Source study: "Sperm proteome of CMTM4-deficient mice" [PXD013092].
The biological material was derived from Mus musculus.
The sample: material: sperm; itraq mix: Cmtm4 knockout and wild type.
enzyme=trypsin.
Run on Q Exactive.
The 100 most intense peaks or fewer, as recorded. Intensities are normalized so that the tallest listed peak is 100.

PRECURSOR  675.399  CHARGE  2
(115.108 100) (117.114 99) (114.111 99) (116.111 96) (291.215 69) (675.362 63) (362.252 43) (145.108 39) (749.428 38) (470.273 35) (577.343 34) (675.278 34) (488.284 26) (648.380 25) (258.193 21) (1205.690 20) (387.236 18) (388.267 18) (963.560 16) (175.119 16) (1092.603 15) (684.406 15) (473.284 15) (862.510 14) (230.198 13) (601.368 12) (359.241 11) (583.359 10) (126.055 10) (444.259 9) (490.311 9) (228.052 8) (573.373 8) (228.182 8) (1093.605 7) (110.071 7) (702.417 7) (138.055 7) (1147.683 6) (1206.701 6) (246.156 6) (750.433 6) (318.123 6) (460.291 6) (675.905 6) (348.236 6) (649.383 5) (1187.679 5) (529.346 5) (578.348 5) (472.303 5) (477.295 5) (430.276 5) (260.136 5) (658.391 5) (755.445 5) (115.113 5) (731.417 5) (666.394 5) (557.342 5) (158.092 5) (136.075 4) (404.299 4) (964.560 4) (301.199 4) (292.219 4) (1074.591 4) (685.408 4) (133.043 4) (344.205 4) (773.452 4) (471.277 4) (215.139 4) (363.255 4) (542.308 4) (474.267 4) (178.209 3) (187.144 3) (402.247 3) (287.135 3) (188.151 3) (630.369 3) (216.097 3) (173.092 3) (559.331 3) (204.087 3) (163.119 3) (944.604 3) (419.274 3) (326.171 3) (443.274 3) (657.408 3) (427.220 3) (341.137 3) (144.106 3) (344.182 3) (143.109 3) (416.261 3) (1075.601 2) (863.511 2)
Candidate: [iTRAQ4plex]-LETLTASQAK[iTRAQ4plex], confident
Modified residues: an iTRAQ 4-plex tag on the N-terminus and an iTRAQ 4-plex tag on K10
Formula: C53[13C]6H104N14[15N]2O19
Calculated monoisotopic mass: 1348.7806 Da
Share of listed intensity explained: 74%
Protein match: Acyl-CoA-binding domain-containing protein 5 (Acbd5, Q5XG73)
Fragment assignments: reporter = 114.111 | reporter = 115.108 | reporter = 115.113 | reporter = 116.111 | reporter = 117.114 | cleaved tag = 145.108 | int(TA) = 173.092 | int(TL-CO) = 187.144 | int(TL) = 215.139 | int(SQ) = 216.097 | a_1 = 230.198 | b_1 = 258.193 | int(ASQ) = 287.135 | y_1 = 291.215 | y_1 M+1 = 292.219 | int(ETL-H2O) = 326.171 | int(ETL) = 344.182 | a_2 = 359.241 | y_2 = 362.252 | y_2 M+1 = 363.255 | b_2 = 387.236 | a_3 = 460.291 | b_3-H2O = 470.273 | b_3-H2O M+1 = 471.277 | y_3-H2O = 472.303 | y_3-NH3 = 473.284 | b_3 = 488.284 | y_3 = 490.311 | y_4-H2O = 559.331 | a_4 = 573.373 | y_4 = 577.343 | y_4 M+1 = 578.348 | b_4-H2O = 583.359 | b_4 = 601.368 | y_5-H2O = 630.369 | y_5 = 648.380 | y_5 M+1 = 649.383 | prec-H2O^2 = 666.394 | b_5-H2O = 684.406 | b_5-H2O M+1 = 685.408 | b_5 = 702.417 | y_6-H2O = 731.417 | y_6 = 749.428 | y_6 M+1 = 750.433 | b_6-H2O = 755.445 | b_6 = 773.452 | y_7 = 862.510 | y_7 M+1 = 863.511 | y_8 = 963.560 | y_8 M+1 = 964.560 | y_9-H2O = 1074.591 | y_9-H2O M+1 = 1075.601 | y_9 = 1092.603 | y_9 M+1 = 1093.605